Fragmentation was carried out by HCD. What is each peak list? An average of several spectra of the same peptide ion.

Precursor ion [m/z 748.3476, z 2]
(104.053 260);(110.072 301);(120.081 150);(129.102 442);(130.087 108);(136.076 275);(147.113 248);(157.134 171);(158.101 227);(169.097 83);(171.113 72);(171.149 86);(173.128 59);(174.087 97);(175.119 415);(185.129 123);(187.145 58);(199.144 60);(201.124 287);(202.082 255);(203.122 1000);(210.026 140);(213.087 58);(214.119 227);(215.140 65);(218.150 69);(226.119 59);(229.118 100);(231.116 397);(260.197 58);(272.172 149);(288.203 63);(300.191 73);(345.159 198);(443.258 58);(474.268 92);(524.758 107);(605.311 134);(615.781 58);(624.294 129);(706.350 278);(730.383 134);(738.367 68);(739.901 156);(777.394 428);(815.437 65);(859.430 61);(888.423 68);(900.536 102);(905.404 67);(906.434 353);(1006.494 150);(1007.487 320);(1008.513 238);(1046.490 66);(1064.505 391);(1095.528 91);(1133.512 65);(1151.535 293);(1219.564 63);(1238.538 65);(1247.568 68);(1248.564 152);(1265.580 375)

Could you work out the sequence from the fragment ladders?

Precursor neutral mass is 1494.681 Da (m/z 748.3476, charge state 2+).

y series (read from the C-terminus; start 19.018, water plus a proton):
y1 175.119: +156.101 = R
y2 288.203: +113.084 = L/I
y? 474.268: +186.065 = a gap (could be W, or A + D, or E + G, in either order)
y? 605.311: +131.043 = M
y? 706.350: +101.039 = T
y? 777.394: +71.044 = A
y? 906.434: +129.040 = E
y? 1007.487: +101.053 = T
y? 1064.505: +57.018 = G
y? 1151.535: +87.030 = S
y? 1265.580: +114.045 = N
The last y ion falls 230.11 short of MH+, which corresponds to a gap (could be E + T, or M + V, in either order)

Take a proton (1.007) as the start and read the b series from the N-terminus:
b2 231.116: +230.109 = a gap (could be E + T, or M + V, in either order)
b3 345.159: +114.043 = N

These steps get as far as [230.109 Da]NSGTEATM[186.065 Da]LR, leaving the gaps open. L is written for L/I.

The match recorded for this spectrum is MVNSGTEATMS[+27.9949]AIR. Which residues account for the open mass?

The gap of 230.109 is MV, calculated 230.109.
The gap of 186.065 is S[+27.9949]A, calculated 186.064.
Whole peptide: calculated 1494.681 Da, measured 1494.681.

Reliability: 0.99
Labelled peaks:
104.05 imm M
157.13 int AI-CO
174.09 int NS-CO
175.12 y1
185.13 int AI
202.08 int NS
203.12 a2
214.12 int VN
231.12 b2
288.20 y2
345.16 b3
474.27 y4
605.31 y5
624.29 y12-H2O 2+
706.35 y6
777.39 y7
888.42 y8-H2O
906.43 y8
1007.49 y9
1046.49 y10-H2O
1064.51 y10
1151.54 y11
1247.57 y12-H2O
1248.56 y12-NH3
1265.58 y12